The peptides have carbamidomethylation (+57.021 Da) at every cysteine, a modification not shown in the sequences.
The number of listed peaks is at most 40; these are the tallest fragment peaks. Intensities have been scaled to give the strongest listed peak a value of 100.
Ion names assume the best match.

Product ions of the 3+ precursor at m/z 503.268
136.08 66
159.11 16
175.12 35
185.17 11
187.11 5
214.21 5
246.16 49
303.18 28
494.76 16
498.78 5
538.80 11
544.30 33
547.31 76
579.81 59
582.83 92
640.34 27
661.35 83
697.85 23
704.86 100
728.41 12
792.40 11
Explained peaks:
  175.12 y1 +R
  303.18 y2 +Q
  494.76 y8^2
  544.30 y9^2 +V
  579.81 y10^2 +A
  661.35 y11^2 +Y
  704.86 y12^2 +S
  187.11 b2 +VS
  159.11 a2
  136.08 Y immonium
Rank 1: VSYAVEATRVEQR
P(correct): 99%
Runners-up: none
Modifications: none
Cleavages seen: 7 of 12
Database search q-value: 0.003
Order taken from the database: E6-E11

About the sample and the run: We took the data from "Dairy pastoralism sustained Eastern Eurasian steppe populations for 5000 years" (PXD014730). Dental calculus demineralized, proteins extracted with a modified SP3 protocol, digested and analysed by LC-MS/MS on a Thermo Q Exactive. Conditions of this sample: organism: Homo sapiens (ancient); material: dental calculus; extract: demineralized, SP3 protein extraction. The digest was prepared with trypsin. Instrument = Q Exactive.